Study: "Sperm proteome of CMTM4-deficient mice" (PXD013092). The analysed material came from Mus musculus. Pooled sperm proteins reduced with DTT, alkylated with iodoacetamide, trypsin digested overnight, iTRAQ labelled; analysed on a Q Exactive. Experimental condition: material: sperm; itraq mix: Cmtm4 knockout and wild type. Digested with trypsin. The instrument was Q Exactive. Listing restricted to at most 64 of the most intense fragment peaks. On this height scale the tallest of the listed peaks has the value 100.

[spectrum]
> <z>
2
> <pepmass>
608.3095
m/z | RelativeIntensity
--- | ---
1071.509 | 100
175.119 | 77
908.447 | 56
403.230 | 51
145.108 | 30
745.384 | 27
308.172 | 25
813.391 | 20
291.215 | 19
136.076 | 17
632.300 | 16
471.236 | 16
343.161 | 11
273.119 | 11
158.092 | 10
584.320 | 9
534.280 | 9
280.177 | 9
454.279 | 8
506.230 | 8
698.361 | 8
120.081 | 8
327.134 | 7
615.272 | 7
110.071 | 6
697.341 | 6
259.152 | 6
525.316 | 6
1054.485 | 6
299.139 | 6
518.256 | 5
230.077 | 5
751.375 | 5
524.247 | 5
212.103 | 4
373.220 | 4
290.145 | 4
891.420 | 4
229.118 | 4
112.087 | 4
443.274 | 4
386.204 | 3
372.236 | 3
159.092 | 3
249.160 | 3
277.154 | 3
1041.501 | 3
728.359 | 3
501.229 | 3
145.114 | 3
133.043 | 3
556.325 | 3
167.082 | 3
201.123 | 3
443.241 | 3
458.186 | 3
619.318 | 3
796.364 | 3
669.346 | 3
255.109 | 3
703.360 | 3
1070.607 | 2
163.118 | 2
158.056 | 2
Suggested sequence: [iTRAQ4plex]-YYLNDLDR
Estimated probability: 0.99
Modified residues: an iTRAQ 4-plex tag on the N-terminus; Theoretical neutral mass: 1214.6053 Da; Error: -0.7 ppm; Cleavages seen: 7 of 7; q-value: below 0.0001; Residues the ladder does not order: none
Fragment matches:
ion	m/z
R-NH3 immonium	112.09
Y immonium	136.08
whole tag	145.11
y1-NH3	158.09
y1	175.12
DL-CO internal	201.12
DL internal	229.12
ND internal	230.08
YL-CO internal	249.16
y2-NH3	273.12
YL internal	277.15
a1	280.18
y2	290.15
b1	308.17
LND internal	343.16
y3-NH3	386.20
y3	403.23
a2	443.24
NDLD internal	458.19
b2	471.24
y4-NH3	501.23
y4	518.26
a3	556.33
b3	584.32
y5-NH3	615.27
y5	632.30
b4	698.36
y6-NH3	728.36
y6	745.38
b5-NH3	796.36
b5	813.39
y7-NH3	891.42
y7	908.45
b7	1041.50